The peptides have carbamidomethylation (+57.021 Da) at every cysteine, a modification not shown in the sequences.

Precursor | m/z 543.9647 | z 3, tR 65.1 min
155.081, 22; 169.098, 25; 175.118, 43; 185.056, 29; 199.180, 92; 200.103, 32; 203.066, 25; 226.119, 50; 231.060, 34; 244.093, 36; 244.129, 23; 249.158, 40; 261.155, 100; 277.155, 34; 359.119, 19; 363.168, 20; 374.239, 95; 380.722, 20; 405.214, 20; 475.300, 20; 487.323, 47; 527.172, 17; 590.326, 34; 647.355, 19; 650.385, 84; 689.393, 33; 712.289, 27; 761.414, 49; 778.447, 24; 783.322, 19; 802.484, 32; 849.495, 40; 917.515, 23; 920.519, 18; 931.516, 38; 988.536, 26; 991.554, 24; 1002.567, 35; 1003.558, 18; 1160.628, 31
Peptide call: LIDQSAAEIVDTAKR 99%
Mods: none
Formula: C69H120N20O25
Calculated monoisotopic mass: 1628.8733 Da
Explained intensity: 25%
Taxon: Cupriavidus metallidurans
Observed mass: 1628.872 Da
Peak assignments: 199.180 is a2+, 175.118 is y1+, 931.516 is y8+, 1002.567 is y9+, 590.326 is y5+, 689.393 is y6+, 802.484 is y7+, 1160.628 is y11+, 475.300 is y4+

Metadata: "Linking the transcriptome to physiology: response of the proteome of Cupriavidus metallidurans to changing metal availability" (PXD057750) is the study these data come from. The sample originates from Cupriavidus metallidurans CH34. Sample details: medium: Tris-buffered mineral salt medium with sodium gluconate. The protease here was trypsin. Tandem mass spectra were obtained on Orbitrap Exploris 480 by means of HCD fragmentation.